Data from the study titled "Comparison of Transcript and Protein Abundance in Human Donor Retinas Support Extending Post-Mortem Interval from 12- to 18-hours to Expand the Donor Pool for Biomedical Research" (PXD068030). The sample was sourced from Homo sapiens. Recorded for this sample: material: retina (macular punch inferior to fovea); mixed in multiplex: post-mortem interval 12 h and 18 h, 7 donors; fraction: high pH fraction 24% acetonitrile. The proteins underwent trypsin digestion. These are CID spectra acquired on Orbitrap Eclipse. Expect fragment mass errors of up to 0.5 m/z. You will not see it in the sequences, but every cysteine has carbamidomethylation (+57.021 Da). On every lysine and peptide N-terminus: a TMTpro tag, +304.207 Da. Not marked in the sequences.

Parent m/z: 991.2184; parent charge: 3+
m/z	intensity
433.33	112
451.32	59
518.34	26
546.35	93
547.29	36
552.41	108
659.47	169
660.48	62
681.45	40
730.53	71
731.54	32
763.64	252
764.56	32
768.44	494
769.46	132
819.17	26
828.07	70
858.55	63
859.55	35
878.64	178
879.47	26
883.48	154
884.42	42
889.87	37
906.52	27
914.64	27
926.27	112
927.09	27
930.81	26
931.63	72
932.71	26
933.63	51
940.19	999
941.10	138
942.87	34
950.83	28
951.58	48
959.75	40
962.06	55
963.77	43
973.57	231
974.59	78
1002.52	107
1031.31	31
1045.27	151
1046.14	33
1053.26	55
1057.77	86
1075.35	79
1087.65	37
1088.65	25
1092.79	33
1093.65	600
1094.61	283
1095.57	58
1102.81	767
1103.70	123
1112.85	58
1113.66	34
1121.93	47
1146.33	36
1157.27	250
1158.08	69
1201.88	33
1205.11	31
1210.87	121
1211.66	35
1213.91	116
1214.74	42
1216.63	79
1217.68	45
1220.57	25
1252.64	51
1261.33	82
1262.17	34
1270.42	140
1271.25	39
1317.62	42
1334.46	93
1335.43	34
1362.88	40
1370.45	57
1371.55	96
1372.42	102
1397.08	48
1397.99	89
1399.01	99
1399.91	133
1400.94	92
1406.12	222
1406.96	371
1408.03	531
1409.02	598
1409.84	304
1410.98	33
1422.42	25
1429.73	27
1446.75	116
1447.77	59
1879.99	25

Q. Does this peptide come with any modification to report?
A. No, none.

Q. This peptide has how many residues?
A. The peptide has 18 residues.

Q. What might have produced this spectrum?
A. QLIAQDNETEKPIDSETK (99%)

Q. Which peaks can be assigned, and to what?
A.
940.19	b11++
1102.81	b14++
1093.65	y7
768.44	y4
1094.61	y7 13C
763.64	y8++
1157.27	y15++
973.57	b6
878.64	y10++
659.47	b3
883.48	y5
1045.27	b13++
1270.42	y17++
769.46	y4 13C
1210.87	b16++
1446.75	b10
1213.91	y16++
433.33	b1
552.41	y2
546.35	b2
1057.77	y13++
1261.33	b17++ or y17-H2O++
1216.63	b8
974.59	b6 13C
730.53	b4
828.07	y9++
858.55	b5
660.48	b3 13C
451.32	y1
1447.77	b10 13C
1217.68	b8 13C
884.42	y5 13C
1317.62	b9
681.45	y3
1087.65	b7
1146.33	b15++
859.55	b5 13C
731.54	b4 13C
1429.73	b10-NH3
518.34	a2
1088.65	b7 13C

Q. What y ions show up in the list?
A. y1, y2, y3, y4, y5, y7, y8, y9, y10, y13, y15, y16 and y17.

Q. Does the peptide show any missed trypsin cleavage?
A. The peptide contains none.